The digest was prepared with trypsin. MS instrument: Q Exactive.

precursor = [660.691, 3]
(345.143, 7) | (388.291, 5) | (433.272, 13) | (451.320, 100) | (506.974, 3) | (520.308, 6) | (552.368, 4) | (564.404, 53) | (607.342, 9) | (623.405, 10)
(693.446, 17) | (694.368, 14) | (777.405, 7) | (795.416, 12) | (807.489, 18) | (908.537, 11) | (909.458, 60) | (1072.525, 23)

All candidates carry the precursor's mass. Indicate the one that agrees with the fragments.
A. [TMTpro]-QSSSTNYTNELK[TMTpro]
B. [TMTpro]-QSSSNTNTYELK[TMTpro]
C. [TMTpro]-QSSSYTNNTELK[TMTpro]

A fits best.

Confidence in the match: confident, 99%
Fragment matches: 345.143 int TNE | 433.272 b1 | 451.320 y1 | 520.308 b2 | 564.404 y2 | 607.342 b3 | 693.446 y3 | 694.368 b4 | 777.405 b5-H2O | 795.416 b5 | 807.489 y4 | 908.537 y5 | 909.458 b6 | 1072.525 b7